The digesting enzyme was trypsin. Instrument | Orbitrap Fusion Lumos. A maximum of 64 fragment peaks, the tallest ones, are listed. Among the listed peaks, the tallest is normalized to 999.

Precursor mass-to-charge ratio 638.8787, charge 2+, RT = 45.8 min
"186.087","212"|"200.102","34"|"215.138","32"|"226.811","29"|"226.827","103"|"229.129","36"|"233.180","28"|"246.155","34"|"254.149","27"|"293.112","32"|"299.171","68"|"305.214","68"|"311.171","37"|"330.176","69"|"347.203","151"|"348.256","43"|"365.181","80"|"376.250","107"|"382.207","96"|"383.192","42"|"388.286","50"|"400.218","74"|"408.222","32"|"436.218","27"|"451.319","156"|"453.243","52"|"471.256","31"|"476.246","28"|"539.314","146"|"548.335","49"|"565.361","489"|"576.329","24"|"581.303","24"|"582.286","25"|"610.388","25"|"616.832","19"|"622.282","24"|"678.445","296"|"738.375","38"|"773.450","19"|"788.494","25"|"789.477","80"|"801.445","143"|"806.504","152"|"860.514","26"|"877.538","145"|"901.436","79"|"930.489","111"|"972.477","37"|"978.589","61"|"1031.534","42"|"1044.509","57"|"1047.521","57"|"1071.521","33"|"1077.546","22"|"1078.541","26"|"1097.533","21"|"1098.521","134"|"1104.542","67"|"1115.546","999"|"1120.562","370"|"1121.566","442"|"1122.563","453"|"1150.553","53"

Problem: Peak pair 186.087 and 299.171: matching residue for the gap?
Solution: Taking the difference yields 113.084, in agreement with leucine or isoleucine (L/I), residue mass 113.084.

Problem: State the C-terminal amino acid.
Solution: The residue is lysine (K).

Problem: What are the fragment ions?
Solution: y1 451.319 | y2 565.361 | y3 678.445 | y4 806.504 | y5 877.538 | y6 978.589 | b2 186.087 | b3 299.171 | b4 400.218 | b5 471.256 | y2-NH3 548.335 | y4-H2O 788.494 | y4-NH3 789.477 | y5-NH3 860.514 | b4-H2O 382.207 | b4-NH3 383.192 | b5-H2O 453.243 | b6-H2O 581.303 | b6-NH3 582.286 | whole tag 305.214

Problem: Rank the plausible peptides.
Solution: ANLTAQINK(+304.21) (confidence 99%)